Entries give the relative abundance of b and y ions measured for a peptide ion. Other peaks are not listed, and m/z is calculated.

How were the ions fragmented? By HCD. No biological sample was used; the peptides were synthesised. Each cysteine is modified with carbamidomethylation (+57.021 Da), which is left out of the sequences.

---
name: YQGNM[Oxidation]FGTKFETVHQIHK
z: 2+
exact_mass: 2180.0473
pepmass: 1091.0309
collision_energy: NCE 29
mz: [284.17, 292.13, 397.26, 525.31, 662.37, 862.49, 892.91, 945.47, 949.45, 991.53, 1017.98, 1138.60, 1266.70, 1424.76, 1571.83]
intensity: [100, 21, 32, 31, 55, 30, 36, 72, 32, 31, 68, 39, 29, 19, 17]
label: ["y2", "b2", "y3", "y4", "y5", "y7", "b15²⁺", "y16²⁺", "b16²⁺", "y8", "b17²⁺", "y9", "y10", "y12", "y13"]

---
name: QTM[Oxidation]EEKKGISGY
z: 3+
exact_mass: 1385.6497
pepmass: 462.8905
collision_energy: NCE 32
mz: [182.08, 230.11, 239.10, 326.13, 376.72, 441.24, 505.76, 531.27, 579.28, 603.30, 624.34, 629.80, 752.43, 763.33, 881.47, 1010.52]
intensity: [100, 2, 31, 8, 1, 1, 5, 3, 6, 2, 7, 9, 5, 1, 2, 2]
label: ["y1", "b2", "y2", "y3", "y7²⁺", "y8²⁺", "y9²⁺", "b9²⁺", "y10²⁺", "b11²⁺", "y6", "y11²⁺", "y7", "b6", "y8", "y9"]

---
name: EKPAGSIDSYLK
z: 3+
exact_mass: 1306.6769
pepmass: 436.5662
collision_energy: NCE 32
mz: [147.11, 255.65, 258.14, 260.20, 285.65, 369.71, 413.22, 423.26, 426.23, 477.25, 483.26, 510.29, 525.78, 570.29, 581.29, 589.82, 625.32, 683.37, 738.40, 798.40, 825.44, 882.46, 953.49]
intensity: [20, 1, 5, 30, 1, 1, 1, 13, 3, 1, 3, 36, 1, 19, 1, 1, 100, 1, 9, 1, 1, 2, 1]
label: ["y1", "y4²⁺", "b2", "y2", "b6²⁺", "y6²⁺", "y7²⁺", "y3", "b4", "y9²⁺", "b5", "y4", "y10²⁺", "b6", "b11²⁺", "y11²⁺", "y5", "b7", "y6", "b8", "y7", "y8", "y9"]

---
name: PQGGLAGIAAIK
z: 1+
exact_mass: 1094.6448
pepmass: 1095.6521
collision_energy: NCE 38
mz: [147.11, 226.12, 260.20, 283.14, 331.23, 340.16, 402.27, 453.25, 515.36, 524.28, 572.38, 581.30, 643.41, 694.39, 756.50, 765.43, 836.46, 870.54]
intensity: [21, 100, 19, 46, 16, 86, 28, 48, 6, 27, 17, 36, 10, 15, 2, 13, 6, 5]
label: ["y1", "b2", "y2", "b3", "y3", "b4", "y4", "b5", "y5", "b6", "y6", "b7", "y7", "b8", "y8", "b9", "b10", "y10"]

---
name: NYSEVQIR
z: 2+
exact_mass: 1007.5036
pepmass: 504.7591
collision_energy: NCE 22
mz: [175.12, 278.11, 288.20, 365.15, 366.21, 416.26, 447.74, 494.19, 515.33, 593.26, 644.37, 721.32, 731.40, 834.40, 894.47]
intensity: [3, 31, 3, 3, 1, 8, 8, 2, 11, 1, 17, 1, 100, 1, 2]
label: ["y1", "b2", "y2", "b3", "y6²⁺", "y3", "y7²⁺", "b4", "y4", "b5", "y5", "b6", "y6", "b7", "y7"]

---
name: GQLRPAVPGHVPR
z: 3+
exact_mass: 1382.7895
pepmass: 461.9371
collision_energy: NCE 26
mz: [175.12, 186.09, 254.65, 272.17, 276.67, 283.16, 312.18, 331.69, 361.72, 371.24, 381.22, 410.25, 438.76, 455.27, 465.27, 507.29, 508.30, 543.32, 556.82, 565.32, 599.86, 623.36, 662.37, 722.43, 876.51, 929.53]
intensity: [2, 6, 27, 11, 1, 6, 8, 100, 10, 12, 3, 2, 1, 3, 1, 6, 11, 3, 2, 25, 8, 33, 57, 72, 9, 1]
label: ["y1", "b2", "y4²⁺", "y2", "b5²⁺", "y5²⁺", "b6²⁺", "y6²⁺", "b7²⁺", "y3", "y7²⁺", "b8²⁺", "b9²⁺", "b4", "y9²⁺", "b10²⁺", "y4", "y10²⁺", "b11²⁺", "y5", "y11²⁺", "b6", "y6", "b7", "b9", "y9"]

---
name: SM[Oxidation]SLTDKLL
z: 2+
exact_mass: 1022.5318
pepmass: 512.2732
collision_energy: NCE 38
mz: [132.10, 235.07, 245.19, 322.11, 373.28, 390.18, 435.19, 488.31, 589.36, 651.27, 702.44, 779.36, 789.47, 892.44]
intensity: [32, 100, 19, 36, 22, 3, 5, 10, 16, 4, 5, 4, 14, 2]
label: ["y1", "b2", "y2", "b3", "y3", "b7²⁺", "b4", "y4", "y5", "b6", "y6", "b7", "y7", "b8"]

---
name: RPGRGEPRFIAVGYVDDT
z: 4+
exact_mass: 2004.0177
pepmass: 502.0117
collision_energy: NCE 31
mz: [120.07, 234.15, 235.09, 254.16, 327.18, 350.12, 389.56, 413.24, 446.26, 453.75, 465.27, 519.62, 552.64, 590.98, 619.35, 629.33, 668.88, 697.39, 750.40, 778.93, 828.46]
intensity: [30, 1, 13, 1, 13, 1, 1, 4, 6, 1, 35, 79, 26, 100, 3, 70, 4, 35, 2, 28, 1]
label: ["y1", "b4²⁺", "y2", "b2", "b6²⁺", "y3", "b10³⁺", "b11³⁺", "b12³⁺", "b8²⁺", "b13³⁺", "b14³⁺", "b15³⁺", "b16³⁺", "b11²⁺", "b17³⁺", "b12²⁺", "b13²⁺", "b7", "b14²⁺", "b15²⁺"]

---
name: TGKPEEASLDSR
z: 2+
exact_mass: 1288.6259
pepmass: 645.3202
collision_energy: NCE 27
mz: [159.08, 175.12, 262.15, 287.17, 377.18, 384.22, 490.26, 502.24, 513.27, 514.75, 558.26, 566.29, 577.29, 594.80, 642.31, 648.33, 713.35, 777.37, 800.38, 906.42, 913.46, 1003.47, 1028.49, 1115.52, 1131.56]
intensity: [1, 1, 30, 21, 1, 2, 1, 12, 2, 1, 1, 17, 3, 4, 3, 6, 2, 5, 1, 4, 1, 100, 15, 1, 1]
label: ["b2", "y1", "y2", "b3", "y3", "b4", "y4", "y9²⁺", "b5", "b10²⁺", "b11²⁺", "y10²⁺", "y5", "y11²⁺", "b6", "y6", "b7", "y7", "b8", "y8", "b9", "y9", "b10", "b11", "y10"]

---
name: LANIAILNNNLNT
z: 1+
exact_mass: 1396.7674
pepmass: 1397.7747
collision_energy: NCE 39
mz: [185.13, 234.11, 299.17, 412.26, 483.29, 596.38]
intensity: [36, 2, 100, 29, 26, 6]
label: ["b2", "y2", "b3", "b4", "b5", "b6"]

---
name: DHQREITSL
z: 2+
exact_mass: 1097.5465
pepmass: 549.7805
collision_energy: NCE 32
mz: [110.07, 132.10, 219.13, 253.09, 269.13, 320.18, 333.65, 390.19, 433.27, 440.72, 484.23, 492.27, 537.25, 666.30, 718.41, 779.38, 846.47, 880.43, 967.46]
intensity: [11, 32, 70, 100, 5, 12, 88, 64, 1, 68, 35, 34, 10, 55, 25, 54, 70, 25, 13]
label: ["immonium H", "y1", "y2", "b2", "b4²⁺", "y3", "b5²⁺", "b6²⁺", "y4", "b7²⁺", "b8²⁺", "y8²⁺", "b4", "b5", "y6", "b6", "y7", "b7", "b8"]

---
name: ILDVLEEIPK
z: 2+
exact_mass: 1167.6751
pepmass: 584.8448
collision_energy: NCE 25
mz: [147.11, 227.18, 244.17, 342.20, 357.25, 364.71, 414.25, 441.27, 471.76, 486.29, 528.30, 554.35, 615.33, 683.40, 728.42, 812.44, 827.49, 925.52, 942.51, 1022.58, 1055.60]
intensity: [1, 39, 20, 22, 4, 1, 1, 10, 1, 3, 3, 3, 14, 1, 30, 5, 15, 3, 100, 1, 17]
label: ["y1", "b2", "y2", "b3", "y3", "y6²⁺", "y7²⁺", "b4", "y8²⁺", "y4", "y9²⁺", "b5", "y5", "b6", "y6", "b7", "y7", "b8", "y8", "b9", "y9"]